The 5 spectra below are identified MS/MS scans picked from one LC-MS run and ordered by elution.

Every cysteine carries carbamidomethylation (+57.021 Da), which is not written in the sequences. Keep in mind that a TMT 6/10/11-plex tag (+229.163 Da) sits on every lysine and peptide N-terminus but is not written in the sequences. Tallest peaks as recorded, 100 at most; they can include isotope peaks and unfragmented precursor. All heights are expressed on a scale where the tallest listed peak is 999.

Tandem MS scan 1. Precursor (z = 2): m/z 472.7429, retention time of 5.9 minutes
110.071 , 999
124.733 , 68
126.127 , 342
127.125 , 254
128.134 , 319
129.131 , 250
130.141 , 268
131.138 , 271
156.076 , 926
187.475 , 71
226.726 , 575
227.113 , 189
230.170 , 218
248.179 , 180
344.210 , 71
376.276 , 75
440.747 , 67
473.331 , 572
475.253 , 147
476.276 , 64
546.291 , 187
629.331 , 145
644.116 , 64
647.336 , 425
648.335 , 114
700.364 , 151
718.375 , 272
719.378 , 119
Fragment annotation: y1 +H 156.08, y2 +A 227.11, b1 +N 344.21, b2 +M 475.25, b3 +A 546.29, b4 +T 647.34, b5 +A 718.38, b4-H2O 629.33, b5-H2O 700.36, imm. H 110.07, cleaved tag 230.17, reporter 126.13, reporter 127.13, reporter 128.13, reporter 129.13, reporter 130.14, reporter 131.14, b4 13C 648.34, b5 13C 719.38
Top candidate: NMATAAH, near certain, 99%
Matched intensity: 77%; Bond coverage: 6 of 6

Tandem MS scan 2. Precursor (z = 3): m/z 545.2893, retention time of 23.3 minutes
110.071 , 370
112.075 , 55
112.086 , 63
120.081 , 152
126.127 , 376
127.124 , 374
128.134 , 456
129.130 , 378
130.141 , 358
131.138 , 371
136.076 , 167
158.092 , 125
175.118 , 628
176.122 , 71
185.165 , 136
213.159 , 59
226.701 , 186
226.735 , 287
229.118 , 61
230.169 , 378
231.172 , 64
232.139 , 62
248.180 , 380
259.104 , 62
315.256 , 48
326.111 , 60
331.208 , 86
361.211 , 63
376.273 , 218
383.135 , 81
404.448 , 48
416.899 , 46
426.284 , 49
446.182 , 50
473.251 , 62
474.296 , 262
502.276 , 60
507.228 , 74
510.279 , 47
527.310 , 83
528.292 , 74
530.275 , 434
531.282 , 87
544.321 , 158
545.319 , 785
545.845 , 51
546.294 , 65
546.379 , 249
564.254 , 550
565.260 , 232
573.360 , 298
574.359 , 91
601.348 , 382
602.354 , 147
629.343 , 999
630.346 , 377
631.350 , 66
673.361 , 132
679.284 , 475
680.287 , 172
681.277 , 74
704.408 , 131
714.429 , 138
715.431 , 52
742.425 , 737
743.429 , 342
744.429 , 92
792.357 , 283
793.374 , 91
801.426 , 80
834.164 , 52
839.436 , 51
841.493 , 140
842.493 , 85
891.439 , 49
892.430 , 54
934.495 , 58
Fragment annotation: y1 +R 175.12, y5 507.23, y6 +G 564.25, y7 +D 679.28, y8 +I 792.36, y9 +V 891.44, b3 +GEG 473.25, b4 +G 530.28, b5 +V 629.34, b6 +L 742.43, b7 +V 841.49, y1-NH3 158.09, a4 502.28, a5 601.35, a6 714.43, internal VL-CO 185.17, internal VL 213.16, internal ID 229.12, internal GGGS 259.10, imm. R-NH3 112.09, cleaved tag 230.17, reporter 126.13, reporter 127.12, reporter 128.13, reporter 129.13, reporter 130.14, reporter 131.14, y1 13C 176.12, cleaved tag 13C 231.17, b4 13C 531.28, y6 13C 565.26, a5 13C 602.35, b5 13C 630.35, b5 13C2 631.35, y7 13C 680.29, a6 13C 715.43, b6 13C 743.43, b6 13C2 744.43, b7 13C 842.49, y9 13C 892.43
Top candidate: GEGGVLVIDGGGSMR via the M+1 peak, near certain, 99%
Matched intensity: 66%; Bond coverage: 9 of 14

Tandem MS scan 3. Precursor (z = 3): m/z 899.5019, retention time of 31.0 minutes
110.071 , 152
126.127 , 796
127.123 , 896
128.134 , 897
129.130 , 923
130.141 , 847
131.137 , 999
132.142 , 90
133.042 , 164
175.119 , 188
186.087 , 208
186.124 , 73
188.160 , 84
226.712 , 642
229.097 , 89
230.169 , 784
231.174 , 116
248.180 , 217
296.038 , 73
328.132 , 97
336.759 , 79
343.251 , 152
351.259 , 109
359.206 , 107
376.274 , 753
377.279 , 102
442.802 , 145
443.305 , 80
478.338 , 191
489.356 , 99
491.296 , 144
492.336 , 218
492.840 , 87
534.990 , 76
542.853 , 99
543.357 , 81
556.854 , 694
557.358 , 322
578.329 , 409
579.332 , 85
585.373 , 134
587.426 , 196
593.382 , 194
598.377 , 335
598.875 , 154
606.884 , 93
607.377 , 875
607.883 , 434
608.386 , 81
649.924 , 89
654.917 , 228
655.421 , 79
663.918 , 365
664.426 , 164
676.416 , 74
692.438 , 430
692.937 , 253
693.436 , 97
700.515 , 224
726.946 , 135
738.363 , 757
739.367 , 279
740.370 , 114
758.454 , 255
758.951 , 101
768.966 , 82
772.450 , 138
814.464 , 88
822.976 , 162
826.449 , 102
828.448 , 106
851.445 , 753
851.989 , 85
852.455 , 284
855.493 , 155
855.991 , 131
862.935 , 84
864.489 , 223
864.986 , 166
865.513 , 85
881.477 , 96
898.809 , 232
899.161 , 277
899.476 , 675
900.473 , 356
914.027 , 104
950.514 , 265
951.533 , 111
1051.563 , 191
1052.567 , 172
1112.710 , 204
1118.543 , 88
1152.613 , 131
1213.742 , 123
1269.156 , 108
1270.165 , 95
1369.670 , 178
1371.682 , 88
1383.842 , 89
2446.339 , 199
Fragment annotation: y1 +K 376.27, y2 +D 491.30, y3 +S 578.33, y4 +C 738.36, y5 +I 851.45, y6 +V 950.51, y7 +T 1051.56, y8 +T 1152.61, y10 +GC 1369.67, b1 +K 587.43, b2 +L 700.52, b4++ +PS 442.80, b5++ +V 492.34, b6 +E 1112.71, b6++ 556.85, b7 +T 1213.74, b7++ 607.38, b8++ +L 663.92, b9 +G 1383.84, b9++ 692.44, b10++ +C 772.45, b11++ +T 822.98, b7-H2O++ 598.38, b8-H2O++ 654.92, b11-NH3++ 814.46, b12-H2O++ 864.49, b13-H2O++ 914.03, precursor+++ 899.16, imm. C(cam) 133.04, cleaved tag 230.17, reporter 126.13, reporter 127.12, reporter 128.13, reporter 129.13, reporter 130.14, reporter 131.14, reporter 13C 132.14, cleaved tag 13C 231.17, y1 13C 377.28, b4++ 13C 443.31, b5++ 13C 492.84, b6++ 13C 557.36, y3 13C 579.33, b7-H2O++ 13C 598.88, b7++ 13C 607.88, b7++ 13C2 608.39, b8-H2O++ 13C 655.42, b8++ 13C 664.43, b9++ 13C 692.94, b9++ 13C2 693.44, y4 13C 739.37, y4 13C2 740.37, y5 13C 852.46, b12-H2O++ 13C 864.99, y6 13C 951.53, y7 13C 1052.57
Top candidate: KLPSVETLGCTTVICSDK via the M+1 peak, near certain, 99%
Matched intensity: 73%; Bond coverage: 16 of 17

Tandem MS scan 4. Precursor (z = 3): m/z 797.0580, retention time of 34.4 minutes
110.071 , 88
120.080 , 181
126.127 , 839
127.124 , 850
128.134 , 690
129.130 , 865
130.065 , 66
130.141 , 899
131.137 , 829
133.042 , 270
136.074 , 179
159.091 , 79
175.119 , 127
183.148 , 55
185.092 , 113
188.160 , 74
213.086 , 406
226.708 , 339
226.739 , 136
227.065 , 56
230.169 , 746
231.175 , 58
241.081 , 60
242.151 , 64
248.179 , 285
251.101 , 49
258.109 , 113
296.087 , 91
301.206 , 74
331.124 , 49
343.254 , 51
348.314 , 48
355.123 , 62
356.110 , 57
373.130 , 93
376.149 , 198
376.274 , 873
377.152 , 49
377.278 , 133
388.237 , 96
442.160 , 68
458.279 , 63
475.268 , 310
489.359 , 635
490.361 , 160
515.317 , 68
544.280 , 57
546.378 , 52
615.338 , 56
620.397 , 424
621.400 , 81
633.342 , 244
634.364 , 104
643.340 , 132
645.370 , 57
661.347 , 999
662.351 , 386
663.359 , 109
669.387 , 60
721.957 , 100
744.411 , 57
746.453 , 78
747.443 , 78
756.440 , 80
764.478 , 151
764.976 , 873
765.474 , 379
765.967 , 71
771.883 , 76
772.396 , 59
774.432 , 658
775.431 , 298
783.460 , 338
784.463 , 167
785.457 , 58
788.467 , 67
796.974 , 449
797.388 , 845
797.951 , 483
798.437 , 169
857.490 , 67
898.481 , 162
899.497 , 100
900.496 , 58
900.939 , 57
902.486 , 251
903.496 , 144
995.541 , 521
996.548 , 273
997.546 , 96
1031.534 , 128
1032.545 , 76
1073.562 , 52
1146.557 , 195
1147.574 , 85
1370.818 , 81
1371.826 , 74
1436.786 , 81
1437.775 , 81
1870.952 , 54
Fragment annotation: y1 +K 376.27, y2 +L 489.36, y3 +M 620.40, y4 +Y 783.46, y5 +D 898.48, y6 +P 995.54, b1 +A 301.21, b2 +S 388.24, b3 +S 475.27, b4 +W 661.35, b5 +I 774.43, b6 +Q 902.49, b7 +E 1031.53, b8 +D 1146.56, b4-H2O 643.34, internal PD-CO 185.09, internal PD 213.09, internal IQ 242.15, internal QE 258.11, internal QED-H2O 355.12, internal QED 373.13, internal PDY 376.15, imm. C(cam) 133.04, imm. Y 136.07, imm. W 159.09, cleaved tag 230.17, reporter 126.13, reporter 127.12, reporter 128.13, reporter 129.13, reporter 130.14, reporter 131.14, cleaved tag 13C 231.18, internal PDY 13C 377.15, y1 13C 377.28, y2 13C 490.36, y3 13C 621.40, b4 13C 662.35, b4 13C2 663.36, b5 13C 775.43, y4 13C 784.46, y4 13C2 785.46, y5 13C 899.50, y5 13C2 900.50, b6 13C 903.50, y6 13C 996.55, y6 13C2 997.55, b7 13C 1032.55, b8 13C 1147.57
Top candidate: ASSWIQEDSCPDYMLK via the M+1 peak, near certain, 99%
Matched intensity: 68%; Bond coverage: 14 of 15

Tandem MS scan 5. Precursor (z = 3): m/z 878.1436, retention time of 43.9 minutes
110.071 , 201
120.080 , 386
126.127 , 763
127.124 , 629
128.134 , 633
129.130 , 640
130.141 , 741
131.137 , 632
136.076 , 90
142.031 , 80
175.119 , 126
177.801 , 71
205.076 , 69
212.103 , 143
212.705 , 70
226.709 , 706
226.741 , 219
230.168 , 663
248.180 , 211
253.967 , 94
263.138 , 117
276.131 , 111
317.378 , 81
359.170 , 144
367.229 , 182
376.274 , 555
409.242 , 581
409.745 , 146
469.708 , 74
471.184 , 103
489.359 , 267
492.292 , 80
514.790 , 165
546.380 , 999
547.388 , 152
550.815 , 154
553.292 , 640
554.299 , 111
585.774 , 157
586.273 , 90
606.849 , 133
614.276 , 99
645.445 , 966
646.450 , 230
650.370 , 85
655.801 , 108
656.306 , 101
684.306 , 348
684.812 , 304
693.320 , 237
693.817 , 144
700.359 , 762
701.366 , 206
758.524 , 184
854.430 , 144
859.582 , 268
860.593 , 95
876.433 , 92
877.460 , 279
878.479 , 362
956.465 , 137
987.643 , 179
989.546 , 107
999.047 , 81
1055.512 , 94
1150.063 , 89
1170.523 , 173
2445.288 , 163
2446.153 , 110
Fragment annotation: y1 +K 376.27, y2 +L 489.36, y3 +G 546.38, y4 +V 645.45, y5 +I 758.52, y6 +T 859.58, y7 +Q 987.64, b1 +H 367.23, b3 +AD 553.29, b4 +F 700.36, b6 +PG 854.43, b8 +SN 1055.51, b9 +N[Deamidated] 1170.52, b9++ 585.77, b10++ +G 614.28, b12++ +TG 693.32, b11-H2O++ 655.80, b12-H2O++ 684.31, internal FQ 276.13, internal PGSNN[Deamidated] 471.18, imm. H 110.07, imm. F 120.08, cleaved tag 230.17, reporter 126.13, reporter 127.12, reporter 128.13, reporter 129.13, reporter 130.14, reporter 131.14, y3 13C 547.39, b3 13C 554.30, b9++ 13C 586.27, y4 13C 646.45, b11-H2O++ 13C 656.31, b12-H2O++ 13C 684.81, b12++ 13C 693.82, b4 13C 701.37, y6 13C 860.59
Top candidate: HADFPGSNN[Deamidated]GTGLFQTIVGLK, very likely, 85%
Matched intensity: 72%; Bond coverage: 15 of 20

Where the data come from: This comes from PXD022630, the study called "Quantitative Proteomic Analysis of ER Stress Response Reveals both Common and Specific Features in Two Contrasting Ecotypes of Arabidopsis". Organism(s): Arabidopsis thaliana. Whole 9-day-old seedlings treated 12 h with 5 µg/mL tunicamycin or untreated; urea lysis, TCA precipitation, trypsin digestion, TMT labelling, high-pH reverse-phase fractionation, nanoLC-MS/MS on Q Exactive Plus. The sample: material: whole seedlings. Enzyme used for proteolysis: trypsin. Fragmentation = HCD.